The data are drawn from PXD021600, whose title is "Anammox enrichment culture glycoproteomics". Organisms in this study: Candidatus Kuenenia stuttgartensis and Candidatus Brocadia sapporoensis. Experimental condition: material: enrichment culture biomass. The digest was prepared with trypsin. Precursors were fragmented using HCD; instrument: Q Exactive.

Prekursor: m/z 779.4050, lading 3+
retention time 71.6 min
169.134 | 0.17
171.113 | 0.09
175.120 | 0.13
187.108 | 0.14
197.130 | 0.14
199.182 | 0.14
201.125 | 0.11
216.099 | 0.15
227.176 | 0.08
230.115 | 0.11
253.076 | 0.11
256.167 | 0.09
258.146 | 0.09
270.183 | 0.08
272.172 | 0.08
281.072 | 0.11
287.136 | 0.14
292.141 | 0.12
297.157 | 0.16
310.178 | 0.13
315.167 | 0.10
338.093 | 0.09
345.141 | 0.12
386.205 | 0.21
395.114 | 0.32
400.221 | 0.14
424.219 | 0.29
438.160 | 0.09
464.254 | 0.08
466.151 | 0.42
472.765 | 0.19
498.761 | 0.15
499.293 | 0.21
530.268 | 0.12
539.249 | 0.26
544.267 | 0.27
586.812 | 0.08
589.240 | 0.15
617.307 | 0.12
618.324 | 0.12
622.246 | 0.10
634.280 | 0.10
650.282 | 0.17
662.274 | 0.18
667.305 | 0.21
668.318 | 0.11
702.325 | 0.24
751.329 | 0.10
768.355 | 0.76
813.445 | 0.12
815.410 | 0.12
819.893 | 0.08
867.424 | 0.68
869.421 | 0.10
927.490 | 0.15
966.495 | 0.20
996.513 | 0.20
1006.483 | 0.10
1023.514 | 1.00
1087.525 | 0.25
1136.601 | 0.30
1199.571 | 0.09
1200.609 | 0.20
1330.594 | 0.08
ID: VSQALKGENC[Carbamidomethyl]LIGVVTQDNYK (secure)
PTMs: carbamidomethylation on C10
Chemical formula: C100H166N28O34S
Monoisotopic mass: 2335.1842 Da
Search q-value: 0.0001
Organism: Kuenenia stuttgartiensis
Observed mass: 2335.193 Da
Residues the ladder does not order: V1-S2, K6-E8, Y20-K21
What each peak is: y2 +YK at 310.178 | y3 +N at 424.219 | y4 +D at 539.249 | y5 +Q at 667.305 | y6 +T at 768.355 | y7 +V at 867.424 | y8 +V at 966.495 | y9 +G at 1023.514 | y10 +I at 1136.601 | b2 +VS at 187.108 | b3 +Q at 315.167 | b4 +A at 386.205 | b5 +L at 499.293 | b8 +KGE at 813.445 | b9 +N at 927.490 | b9^2 at 464.254 | b10 +C[Carbamidomethyl] at 1087.525 | b10^2 at 544.267 | b11 +L at 1200.609 | y5-NH3 at 650.282 | y6-NH3 at 751.329 | y9-NH3 at 1006.483 | b3-H2O at 297.157 | int(IG) at 171.113 | int(LI-CO) at 199.182 | int(VT) at 201.125 | int(SQ) at 216.099 | int(LI) at 227.176 | int(TQ) at 230.115 | int(GVV) at 256.167 | int(IGV) at 270.183 | int(SQA) at 287.136 | int(TQD) at 345.141 | int(SQAL) at 400.221